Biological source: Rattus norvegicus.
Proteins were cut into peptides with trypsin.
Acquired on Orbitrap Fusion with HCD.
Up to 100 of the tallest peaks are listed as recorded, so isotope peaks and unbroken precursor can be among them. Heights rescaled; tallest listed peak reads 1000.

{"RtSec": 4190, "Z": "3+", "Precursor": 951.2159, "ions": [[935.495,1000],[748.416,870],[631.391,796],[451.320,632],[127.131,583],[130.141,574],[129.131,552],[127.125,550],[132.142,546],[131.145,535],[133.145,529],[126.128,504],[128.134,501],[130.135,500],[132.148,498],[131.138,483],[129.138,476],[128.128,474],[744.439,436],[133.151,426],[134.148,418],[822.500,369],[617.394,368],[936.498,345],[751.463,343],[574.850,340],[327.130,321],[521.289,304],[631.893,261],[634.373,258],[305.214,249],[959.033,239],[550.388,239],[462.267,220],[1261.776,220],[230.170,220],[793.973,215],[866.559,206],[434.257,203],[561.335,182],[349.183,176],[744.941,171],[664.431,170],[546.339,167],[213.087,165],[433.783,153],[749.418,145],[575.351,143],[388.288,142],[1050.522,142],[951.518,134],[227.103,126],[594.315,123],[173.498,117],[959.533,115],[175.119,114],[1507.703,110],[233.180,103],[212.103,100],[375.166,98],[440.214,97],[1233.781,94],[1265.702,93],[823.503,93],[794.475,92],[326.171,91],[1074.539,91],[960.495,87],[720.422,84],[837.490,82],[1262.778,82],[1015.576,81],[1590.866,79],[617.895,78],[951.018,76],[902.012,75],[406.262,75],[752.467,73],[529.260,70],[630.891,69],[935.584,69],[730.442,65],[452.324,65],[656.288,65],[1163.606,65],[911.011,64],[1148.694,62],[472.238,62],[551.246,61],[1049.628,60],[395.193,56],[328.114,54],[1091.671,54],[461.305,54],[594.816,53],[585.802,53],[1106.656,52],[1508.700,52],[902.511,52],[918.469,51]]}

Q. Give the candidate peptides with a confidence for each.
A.
#1 (tmtpro)-EK(tmtpro)PQGLPEVSENLASNVK(tmtpro) (prob. 99%)

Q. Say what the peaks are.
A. 631.391 (b6++), 451.320 (y1+), 127.131 (reporter), 130.141 (reporter), 129.131 (reporter), 127.125 (reporter), 132.142 (reporter), 131.145 (reporter), 133.145 (reporter), 126.128 (reporter), 128.134 (reporter), 130.135 (reporter), 132.148 (reporter), 131.138 (reporter), 129.138 (reporter), 128.128 (reporter), 744.439 (b8++), 133.151 (reporter), 134.148 (reporter), 822.500 (y5+), 751.463 (y4+), 574.850 (b5++), 631.893 (b6++ isotope), 305.214 (tag ion), 959.033 (b12++), 550.388 (y2+), 1261.776 (b6+), 793.973 (b9++), 866.559 (b2+), 434.257 (b1+), 744.941 (b8++ isotope), 664.431 (y3+), 546.339 (b4++), 433.783 (b2++), 575.351 (b5++ isotope), 227.103 (int. PE), 959.533 (b12++ isotope), 1233.781 (a6+), 1265.702 (y9+), 823.503 (y5+ isotope), 794.475 (b9++ isotope), 326.171 (int. PEV), 837.490 (b10++), 1262.778 (b6+ isotope), 1015.576 (b13++), 1590.866 (y12+), 902.012 (b11++), 406.262 (a1+), 752.467 (y4+ isotope), 935.584 (y6+), 452.324 (y1+ isotope), 656.288 (int. PEVSEN), 1148.694 (b5+), 1049.628 (y7+), 1091.671 (b4+), 902.511 (b11++ isotope)

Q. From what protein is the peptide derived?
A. A-kinase anchor protein 6 (Akap6, Q9WVC7), residues 1906 to 1923.

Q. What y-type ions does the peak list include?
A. y1, y2, y3, y4, y5, y6, y7, y9 and y12.

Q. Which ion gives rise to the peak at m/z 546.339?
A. The ion at m/z 546.339 is b4++, corresponding to the first 4 residues (EKPQ), charge 2+.